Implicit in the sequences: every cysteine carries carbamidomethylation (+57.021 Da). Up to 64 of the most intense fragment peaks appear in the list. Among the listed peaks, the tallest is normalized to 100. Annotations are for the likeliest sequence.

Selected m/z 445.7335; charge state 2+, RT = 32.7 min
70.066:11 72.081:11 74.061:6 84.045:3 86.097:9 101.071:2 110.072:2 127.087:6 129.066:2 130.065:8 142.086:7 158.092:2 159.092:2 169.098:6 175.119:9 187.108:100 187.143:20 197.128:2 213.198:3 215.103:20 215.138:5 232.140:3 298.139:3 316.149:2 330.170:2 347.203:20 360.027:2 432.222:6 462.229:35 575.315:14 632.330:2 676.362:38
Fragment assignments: 72.081 V immonium, 74.061 T immonium, 86.097 L/I immonium, 158.092 y1-NH3, 175.119 y1, 187.108 a2, 187.143 internal TL-CO, 197.128 internal TL-H2O, 215.103 b2, 215.138 internal TL, 298.139 b3-H2O, 316.149 b3, 330.170 y6-NH3^2, 347.203 y3, 462.229 y4, 575.315 y5, 676.362 y6
Top hit: DVTLDTAR, 0.99
Molecular formula: C36H63N11O15
Theoretical neutral mass: 889.4505 Da
Precursor error: +2.2 ppm
Cleavages seen: 5 of 7
Precursor neutral mass: 889.452 Da

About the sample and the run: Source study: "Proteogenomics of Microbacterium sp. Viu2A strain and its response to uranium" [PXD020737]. The specimen is from Microbacterium sp. Recorded for this sample: strain: Viu2A. Digestion protease: trypsin. Analysis was carried out on Q Exactive HF.